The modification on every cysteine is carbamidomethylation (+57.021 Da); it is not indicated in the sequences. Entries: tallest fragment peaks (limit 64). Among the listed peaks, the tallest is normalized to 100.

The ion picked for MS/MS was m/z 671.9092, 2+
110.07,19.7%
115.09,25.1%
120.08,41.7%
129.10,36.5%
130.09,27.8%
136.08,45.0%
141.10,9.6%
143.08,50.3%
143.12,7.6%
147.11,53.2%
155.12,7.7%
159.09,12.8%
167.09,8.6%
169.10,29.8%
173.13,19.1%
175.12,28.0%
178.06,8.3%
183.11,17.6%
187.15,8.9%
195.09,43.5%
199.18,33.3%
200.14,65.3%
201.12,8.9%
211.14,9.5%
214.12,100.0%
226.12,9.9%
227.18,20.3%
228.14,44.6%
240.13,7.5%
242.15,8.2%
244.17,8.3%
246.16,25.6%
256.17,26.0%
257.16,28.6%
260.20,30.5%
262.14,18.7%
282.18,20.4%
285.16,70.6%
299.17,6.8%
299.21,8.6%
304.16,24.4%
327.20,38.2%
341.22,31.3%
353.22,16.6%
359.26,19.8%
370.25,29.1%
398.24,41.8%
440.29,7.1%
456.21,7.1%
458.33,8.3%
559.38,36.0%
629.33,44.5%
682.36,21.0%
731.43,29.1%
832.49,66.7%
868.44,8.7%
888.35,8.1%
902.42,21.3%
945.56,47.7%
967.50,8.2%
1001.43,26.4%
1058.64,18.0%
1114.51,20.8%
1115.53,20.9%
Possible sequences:
1) AAAALITGN(deam)TVVLK (prob. 0.98)
PTMs: deamidation on N9 | Theoretical neutral mass: 1341.7868 Da | Precursor error: +12.7 ppm | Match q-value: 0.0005 | Source protein: aldehyde dehydrogenase (NAD(+)) (SMACR_03900, A0A8S8ZNS5) | Residues: 168-181 | Taxon: Sordaria macrospora | Precursor neutral mass: 1341.804 Da | Residues whose order the peaks leave open: G8-N9
Fragment assignments:
mz,ion
214.12,b3
285.16,b4
832.49,y8
147.11,y1
143.08,b2
945.56,y9
398.24,b5
327.20,int. AAAL
129.10,y1-H2O
559.38,y5
260.20,y2
370.25,a5
731.43,y7
257.16,a4
130.09,y1-NH3
256.17,int. AAL
115.09,a2
359.26,y3
1058.64,y10
868.44,b10-NH3
458.33,y4
967.50,b11-NH3

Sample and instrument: The biological source of the sample is Sordaria macrospora. The sample: genotype: wild type; medium: SWG medium. The peptides result from digestion with trypsin. Setup: Q Exactive HF, HCD.